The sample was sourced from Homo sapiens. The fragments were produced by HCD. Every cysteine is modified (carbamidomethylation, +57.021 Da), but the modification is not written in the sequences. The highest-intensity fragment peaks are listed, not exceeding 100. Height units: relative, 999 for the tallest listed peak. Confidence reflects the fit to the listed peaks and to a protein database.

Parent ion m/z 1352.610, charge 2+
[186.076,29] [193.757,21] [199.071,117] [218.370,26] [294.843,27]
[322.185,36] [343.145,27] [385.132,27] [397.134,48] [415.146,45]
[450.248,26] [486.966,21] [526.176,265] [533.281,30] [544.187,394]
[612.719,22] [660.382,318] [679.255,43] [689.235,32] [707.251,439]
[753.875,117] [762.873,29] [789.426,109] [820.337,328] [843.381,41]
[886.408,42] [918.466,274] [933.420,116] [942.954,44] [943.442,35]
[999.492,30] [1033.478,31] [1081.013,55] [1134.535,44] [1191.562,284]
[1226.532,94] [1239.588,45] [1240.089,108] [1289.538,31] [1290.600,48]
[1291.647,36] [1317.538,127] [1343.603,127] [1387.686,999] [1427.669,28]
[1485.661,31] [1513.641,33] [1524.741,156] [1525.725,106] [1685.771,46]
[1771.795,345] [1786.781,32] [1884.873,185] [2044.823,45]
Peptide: [Gln->pyro-Glu]-QDTSEYIISCHPVGTDEEPLQFR, probability 99%
Molecular formula: C117H174N30O42S
Calculated monoisotopic mass: 2703.2123 Da
Explained intensity: 89%
Bonds covered: 16 of 22
From protein: Fibronectin (FN1, P02751)
Residues: 2218-2240
Taxon: Homo sapiens
Neutral mass: 2703.205 Da
Stretches of unproven order: Q1-D2, T3-S4, S9-C10, P12-V13, P19-L20, F22-R23
Ions assigned:
1387.686 → y12
707.251 → b6
544.187 → b5
1771.795 → y15
820.337 → b7
660.382 → y5
1191.562 → y10
918.466 → y7
526.176 → b5-H2O
1884.873 → y16
1524.741 → y13
1317.538 → b11
1343.603 → parent-H2O²⁺
199.071 → a2
753.875 → y13-H2O²⁺
933.420 → b8
789.426 → y6
1240.089 → y21²⁺ 13C
1081.013 → y18²⁺
397.134 → b4-H2O
1239.588 → y21²⁺
415.146 → b4
2044.823 → b18
942.954 → y16²⁺
1134.535 → y9
679.255 → a6
886.408 → y15²⁺
322.185 → y2
1513.641 → b13
689.235 → b6-H2O
1786.781 → b16
1485.661 → a13
1033.478 → y8
1289.538 → a11
999.492 → y17²⁺
762.873 → y13²⁺
450.248 → y3